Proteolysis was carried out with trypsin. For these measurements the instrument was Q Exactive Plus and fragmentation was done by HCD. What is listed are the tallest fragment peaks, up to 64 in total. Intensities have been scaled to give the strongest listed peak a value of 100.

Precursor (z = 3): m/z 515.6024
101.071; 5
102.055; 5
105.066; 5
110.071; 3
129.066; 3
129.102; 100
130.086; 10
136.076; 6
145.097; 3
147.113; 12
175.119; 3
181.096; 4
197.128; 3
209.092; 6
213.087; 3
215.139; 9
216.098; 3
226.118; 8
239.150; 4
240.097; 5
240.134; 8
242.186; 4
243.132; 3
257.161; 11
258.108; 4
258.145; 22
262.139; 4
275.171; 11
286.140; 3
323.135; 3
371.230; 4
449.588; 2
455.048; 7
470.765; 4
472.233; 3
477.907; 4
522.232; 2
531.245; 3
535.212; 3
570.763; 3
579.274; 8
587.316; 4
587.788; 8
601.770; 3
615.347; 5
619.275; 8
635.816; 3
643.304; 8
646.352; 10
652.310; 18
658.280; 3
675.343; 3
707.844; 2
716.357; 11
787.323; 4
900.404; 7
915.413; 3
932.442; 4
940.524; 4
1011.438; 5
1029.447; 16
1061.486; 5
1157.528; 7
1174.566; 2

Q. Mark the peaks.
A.
ion	m/z
y1	147.113
y2	275.171
y5	675.343
y7	932.442
y8	1061.486
y8(2+)	531.245
y9	1174.566
y9(2+)	587.788
y10(2+)	652.310
y11(2+)	716.357
y11(3+)	477.907
b2	242.186
b3	371.230
b10(2+)	635.816
y1-18	129.102
y1-17	130.086
y2-18	257.161
y2-17	258.145
y7-17	915.413
y9-17(2+)	579.274
y10-18(2+)	643.304
y11-17(2+)	707.844
immonium Q	101.071
immonium E	102.055

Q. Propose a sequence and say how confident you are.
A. IKELEQEREDQK (0.99)